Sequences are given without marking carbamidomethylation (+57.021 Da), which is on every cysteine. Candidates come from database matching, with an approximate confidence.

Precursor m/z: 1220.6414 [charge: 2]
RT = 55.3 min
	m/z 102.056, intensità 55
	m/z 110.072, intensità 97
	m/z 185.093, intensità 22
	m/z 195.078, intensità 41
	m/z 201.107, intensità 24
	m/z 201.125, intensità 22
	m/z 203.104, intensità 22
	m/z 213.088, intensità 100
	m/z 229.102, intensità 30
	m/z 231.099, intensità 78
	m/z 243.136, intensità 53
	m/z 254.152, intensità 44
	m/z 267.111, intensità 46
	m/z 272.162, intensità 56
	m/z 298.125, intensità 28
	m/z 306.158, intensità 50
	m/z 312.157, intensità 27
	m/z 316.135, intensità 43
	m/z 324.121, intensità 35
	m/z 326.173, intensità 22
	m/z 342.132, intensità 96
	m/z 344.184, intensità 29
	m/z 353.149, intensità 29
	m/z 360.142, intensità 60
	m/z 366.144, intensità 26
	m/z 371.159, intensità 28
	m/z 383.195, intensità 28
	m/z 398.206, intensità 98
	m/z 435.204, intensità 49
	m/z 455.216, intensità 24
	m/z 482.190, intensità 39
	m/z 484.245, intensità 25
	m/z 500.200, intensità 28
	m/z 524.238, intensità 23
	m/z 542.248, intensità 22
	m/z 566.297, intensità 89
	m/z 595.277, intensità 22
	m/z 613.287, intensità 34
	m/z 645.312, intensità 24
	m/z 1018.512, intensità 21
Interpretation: ETELSALLPMSFSLQNLPAHEL, 60%
Precursor neutral mass: 2439.268 Da
Fragment ions: 102.056 [a1] | 110.072 [Imm-H] | 201.107 [internal PM-CO] | 201.125 [internal LS] | 203.104 [a2] | 213.088 [b2-H2O] | 229.102 [internal PM] | 231.099 [b2] | 243.136 [y2-H2O] | 254.152 [internal LSA-H2O] | 267.111 [internal HE] | 272.162 [internal LSA] | 306.158 [internal PAH] | 316.135 [internal PMS] | 326.173 [internal TEL-H2O] | 342.132 [b3-H2O] | 344.184 [internal TEL] | 360.142 [b3] | 398.206 [y3] | 455.216 [b4-H2O] | 542.248 [b5-H2O] | 566.297 [y5] | 613.287 [b6-H2O]

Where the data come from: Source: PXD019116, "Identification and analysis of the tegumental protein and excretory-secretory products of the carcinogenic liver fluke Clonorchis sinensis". The study's record names Rattus norvegicus and Clonorchis sinensis. Proteome characterisation of adult Clonorchis sinensis liver flukes, a carcinogenic parasite, to find excretory-secretory products, tegument proteins and outer surface proteins. Three fractions were each analysed once: 6-h culture supernatant, sequentially extracted tegument, and surface-biotinylated proteins purified by streptavidin. Sample details: time: adult stage. Proteolytic enzyme: trypsin. Spectra from LTQ Orbitrap Elite.